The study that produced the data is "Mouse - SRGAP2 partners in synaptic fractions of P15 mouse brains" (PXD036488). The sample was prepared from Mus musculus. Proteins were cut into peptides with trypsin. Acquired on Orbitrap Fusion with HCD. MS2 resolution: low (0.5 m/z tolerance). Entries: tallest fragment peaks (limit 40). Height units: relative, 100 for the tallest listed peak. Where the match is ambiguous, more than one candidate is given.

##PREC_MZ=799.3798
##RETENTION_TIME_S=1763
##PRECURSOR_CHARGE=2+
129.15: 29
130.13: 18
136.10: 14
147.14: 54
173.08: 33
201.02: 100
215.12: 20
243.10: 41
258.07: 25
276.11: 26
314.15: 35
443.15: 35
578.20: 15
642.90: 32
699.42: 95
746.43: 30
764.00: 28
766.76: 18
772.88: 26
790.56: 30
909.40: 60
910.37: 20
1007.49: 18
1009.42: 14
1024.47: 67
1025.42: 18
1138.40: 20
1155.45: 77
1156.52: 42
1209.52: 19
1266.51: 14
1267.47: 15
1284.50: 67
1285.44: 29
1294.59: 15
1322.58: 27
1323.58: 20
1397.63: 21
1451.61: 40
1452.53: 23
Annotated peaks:
m/z 147.14: y1
m/z 276.11: y2
m/z 746.43: y6
m/z 909.40: y7
m/z 1024.47: y8
m/z 1155.45: y9
m/z 578.20: y9++
m/z 1284.50: y10
m/z 642.90: y10++
m/z 1397.63: y11
m/z 699.42: y11++
m/z 764.00: y12++
m/z 201.02: b2
m/z 314.15: b3
m/z 443.15: b4
m/z 1209.52: b10
m/z 1322.58: b11
m/z 1451.61: b12
m/z 129.15: y1-H2O
m/z 258.07: y2-H2O
m/z 1007.49: y8-NH3
m/z 1138.40: y9-NH3
m/z 1266.51: y10-H2O
m/z 1267.47: y10-NH3
m/z 173.08: a2
m/z 1294.59: a11
m/z 790.56: precursor-H2O++
m/z 136.10: imm. Y
m/z 910.37: y7 isotope
m/z 1025.42: y8 isotope
m/z 1156.52: y9 isotope
m/z 1285.44: y10 isotope
m/z 1323.58: b11 isotope
m/z 1452.53: b12 isotope
Peptide: AEIEMDYSRNLEK, confident, 99%
Modified residues: none; Molecular formula: C67H108N18O25S; Precursor error: -0.2 ppm; Backbone bonds with an ion: 10 of 12; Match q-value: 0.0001; Organism: Mus musculus; Neutral mass: 1596.745 Da; Order not shown by the fragments: S8-N10